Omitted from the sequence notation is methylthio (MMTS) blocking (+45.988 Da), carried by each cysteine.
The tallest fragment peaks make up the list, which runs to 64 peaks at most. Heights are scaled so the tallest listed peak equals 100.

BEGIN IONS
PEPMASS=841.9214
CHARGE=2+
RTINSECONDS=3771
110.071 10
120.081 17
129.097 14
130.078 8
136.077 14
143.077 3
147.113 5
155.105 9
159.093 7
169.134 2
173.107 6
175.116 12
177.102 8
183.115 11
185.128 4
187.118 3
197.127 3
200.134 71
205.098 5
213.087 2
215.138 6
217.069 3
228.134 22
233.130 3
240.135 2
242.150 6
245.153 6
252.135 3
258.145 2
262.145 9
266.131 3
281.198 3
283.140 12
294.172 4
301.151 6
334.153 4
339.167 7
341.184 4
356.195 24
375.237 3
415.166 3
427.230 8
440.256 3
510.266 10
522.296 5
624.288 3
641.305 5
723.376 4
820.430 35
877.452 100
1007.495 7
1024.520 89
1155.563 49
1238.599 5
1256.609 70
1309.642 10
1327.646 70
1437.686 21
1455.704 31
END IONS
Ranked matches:
  NIQATMFGPNSFLSR, confident
Chemical formula: C74H115N21O22S; Bonds covered: 10 of 14; Source protein: Superoxide dismutase [Cu-Zn] (EOD39_1855, A0A444U721); Position in protein: 163-177; Order not shown by the fragments: N1-I2, N10-F12, L13-S14
Identified fragments:
175.116  y1
375.237  y3
723.376  y6
820.430  y7
877.452  y8
1024.520  y9
1155.563  y10
1256.609  y11
1327.646  y12
1455.704  y13
228.134  b2
356.195  b3
427.230  b4
1007.495  y9-17
1238.599  y11-18
1309.642  y12-18
1437.686  y13-18
339.167  b3-17
510.266  b5-18
641.305  b6-18
177.102  int(FG-28)
205.098  int(FG)
242.150  int(IQ)
283.140  int(QAT-18)
301.151  int(QAT)
120.081  F immonium

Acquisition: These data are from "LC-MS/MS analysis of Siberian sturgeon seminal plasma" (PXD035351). The origin of the sample is Acipenser baerii. Conditions of this sample: material: seminal plasma; treatment: LH-RH injection. Digestion was done with trypsin. Run on Orbitrap Exploris 480.